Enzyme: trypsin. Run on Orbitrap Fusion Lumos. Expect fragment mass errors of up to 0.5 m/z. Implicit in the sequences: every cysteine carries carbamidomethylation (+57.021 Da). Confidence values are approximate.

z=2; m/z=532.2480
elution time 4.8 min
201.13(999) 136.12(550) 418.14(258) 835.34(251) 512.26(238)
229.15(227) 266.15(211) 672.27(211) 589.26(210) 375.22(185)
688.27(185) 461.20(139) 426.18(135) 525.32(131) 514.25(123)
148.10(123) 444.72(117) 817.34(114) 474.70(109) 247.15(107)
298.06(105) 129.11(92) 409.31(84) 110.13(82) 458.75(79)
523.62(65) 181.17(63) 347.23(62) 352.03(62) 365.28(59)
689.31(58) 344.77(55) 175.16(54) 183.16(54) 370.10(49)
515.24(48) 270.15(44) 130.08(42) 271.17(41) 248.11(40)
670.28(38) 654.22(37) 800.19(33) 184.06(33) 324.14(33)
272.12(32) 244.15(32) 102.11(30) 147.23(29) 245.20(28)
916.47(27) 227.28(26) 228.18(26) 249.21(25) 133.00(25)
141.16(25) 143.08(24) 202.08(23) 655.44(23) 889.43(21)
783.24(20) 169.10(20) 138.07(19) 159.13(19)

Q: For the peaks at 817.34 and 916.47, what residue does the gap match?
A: The separation is 99.13, consistent with valine (V) at residue mass 99.07.

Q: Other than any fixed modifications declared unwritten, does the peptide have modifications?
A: No, nothing to report.

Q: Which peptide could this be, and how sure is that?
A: DLYCHKVE, 99%

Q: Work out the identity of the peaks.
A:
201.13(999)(a2) 136.12(550)(Imm-Y) 418.14(258)(y6²⁺) 835.34(251)(y6) 512.26(238)(y4)
229.15(227)(b2) 266.15(211)(none) 672.27(211)(y5) 589.26(210)(none) 375.22(185)(y3)
688.27(185)(none) 461.20(139)(none) 426.18(135)(none) 525.32(131)(none) 514.25(123)(none)
148.10(123)(y1) 444.72(117)(none) 817.34(114)(b6) 474.70(109)(y7²⁺) 247.15(107)(y2)
298.06(105)(none) 129.11(92)(none) 409.31(84)(b6²⁺ or y6-H2O²⁺) 110.13(82)(Imm-H) 458.75(79)(none)
523.62(65)(none) 181.17(63)(none) 347.23(62)(none) 352.03(62)(none) 365.28(59)(none)
689.31(58)(none) 344.77(55)(none) 175.16(54)(none) 183.16(54)(none) 370.10(49)(none)
515.24(48)(none) 270.15(44)(none) 130.08(42)(none) 271.17(41)(none) 248.11(40)(none)
670.28(38)(none) 654.22(37)(y5-H2O) 800.19(33)(none) 184.06(33)(none) 324.14(33)(none)
272.12(32)(none) 244.15(32)(none) 102.11(30)(none) 147.23(29)(none) 245.20(28)(none)
916.47(27)(b7) 227.28(26)(none) 228.18(26)(none) 249.21(25)(none) 133.00(25)(none)
141.16(25)(none) 143.08(24)(none) 202.08(23)(none) 655.44(23)(none) 889.43(21)(none)
783.24(20)(none) 169.10(20)(none) 138.07(19)(none) 159.13(19)(none)

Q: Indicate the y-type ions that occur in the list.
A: y1, y2, y3, y4, y5, y6 and y7.

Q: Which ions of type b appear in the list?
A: b2, b6 and b7.

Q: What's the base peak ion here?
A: The ion at m/z 201.13 is a2, corresponding to the first 2 residues (DL), charge 1+, minus CO.